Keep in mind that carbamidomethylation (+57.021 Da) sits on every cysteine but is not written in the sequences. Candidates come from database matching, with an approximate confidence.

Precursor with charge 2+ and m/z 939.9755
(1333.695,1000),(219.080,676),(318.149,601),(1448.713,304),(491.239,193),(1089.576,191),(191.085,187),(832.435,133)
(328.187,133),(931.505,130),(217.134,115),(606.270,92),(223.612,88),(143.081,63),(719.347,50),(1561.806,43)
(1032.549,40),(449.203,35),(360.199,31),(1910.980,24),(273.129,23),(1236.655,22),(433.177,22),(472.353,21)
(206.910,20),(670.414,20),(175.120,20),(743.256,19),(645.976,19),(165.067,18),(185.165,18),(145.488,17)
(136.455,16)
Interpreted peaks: {"175.120": "y1", "360.199": "y3", "491.239": "y4", "606.270": "y5", "719.347": "y6", "832.435": "y7", "931.505": "y8", "1032.549": "y9", "1089.576": "y10", "1236.655": "y11", "1333.695": "y12", "1448.713": "y13", "1561.806": "y14", "219.080": "b2", "318.149": "b3", "191.085": "a2", "328.187": "int(VID)"}
Plausible peptides: {"SMVIDPFGTVLLDMGQR": "very strong"}
Molecular formula: C82H135N21O25S2; Intensity explained: 88%; Cleavages seen: 14 of 16; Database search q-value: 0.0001; Source protein: Putative carbon-nitrogen hydrolase (NVIE_020370, A0A060HI87); Protein positions: 217-233; Organism: Nitrososphaera viennensis; Measured neutral mass: 1877.936 Da

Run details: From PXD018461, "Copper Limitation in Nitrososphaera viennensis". Source organism: Nitrososphaera viennensis EN76. Peptides were produced with trypsin as the protease. Run on Q Exactive Plus. Where isotope peaks gave a fragment's charge, it was converted to its singly charged m/z.